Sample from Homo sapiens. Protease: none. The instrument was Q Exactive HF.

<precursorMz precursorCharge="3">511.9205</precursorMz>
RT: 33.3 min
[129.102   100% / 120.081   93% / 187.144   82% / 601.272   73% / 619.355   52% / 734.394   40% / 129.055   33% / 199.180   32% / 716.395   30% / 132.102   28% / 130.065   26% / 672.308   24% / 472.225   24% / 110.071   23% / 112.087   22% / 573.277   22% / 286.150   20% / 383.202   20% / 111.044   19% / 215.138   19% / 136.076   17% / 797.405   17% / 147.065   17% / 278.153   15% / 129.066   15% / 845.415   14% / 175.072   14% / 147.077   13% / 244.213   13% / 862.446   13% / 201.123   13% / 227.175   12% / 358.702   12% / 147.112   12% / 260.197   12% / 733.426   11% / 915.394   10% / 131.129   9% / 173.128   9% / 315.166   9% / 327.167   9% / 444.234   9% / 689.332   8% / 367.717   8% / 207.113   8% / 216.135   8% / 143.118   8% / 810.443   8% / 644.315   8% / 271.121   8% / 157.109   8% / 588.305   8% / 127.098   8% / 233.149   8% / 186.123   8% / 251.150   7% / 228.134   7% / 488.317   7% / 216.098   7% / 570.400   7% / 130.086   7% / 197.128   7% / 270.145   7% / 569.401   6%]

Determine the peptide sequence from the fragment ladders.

The precursor sits at m/z 511.9205 with charge 3+, so the neutral mass is 1532.740 Da.

y ions in order from the C-terminus, measured from water plus a proton (19.018):
y1 132.102: +113.084 = L/I
y2 233.149: +101.047 = T
y4 488.317: +255.168 = a gap, perhaps R + V
y5 619.355: +131.038 = M
y6 734.394: +115.039 = D
y7 862.446: +128.052 = Q
From the last y ion to the intact peptide (MH+): 671.30 = residues not identified by this step

Starting from a proton (1.007), the b series reads from the N-terminus:
b2 286.150: +285.143 = a gap, perhaps E + R, or V + W
b3 472.225: +186.075 = W
b4 601.272: +129.047 = E
b5 672.308: +71.036 = A
b7 915.394: +243.086 = a gap, perhaps D + Q, or E + N, or G + W

Result: [gap 285.143]WEAQDM[gap 255.168]TL, incomplete where a mass is shown. I and L are not distinguished.

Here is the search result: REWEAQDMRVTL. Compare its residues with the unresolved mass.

The gap of 285.143 is RE, calculated 285.144.
The gap of 255.168 is RV, calculated 255.170.
Whole peptide: calculated 1532.741 Da, measured 1532.740.

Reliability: 99%
Fragment assignments: [(112.087, "imm. R-NH3"), (132.102, "y1"), (215.138, "y2-H2O"), (233.149, "y2"), (286.150, "b2"), (444.234, "a3"), (472.225, "b3"), (488.317, "y4"), (573.277, "a4"), (601.272, "b4"), (619.355, "y5"), (644.315, "a5"), (672.308, "b5"), (689.332, "y11++"), (734.394, "y6"), (845.415, "y7-NH3"), (862.446, "y7"), (915.394, "b7")]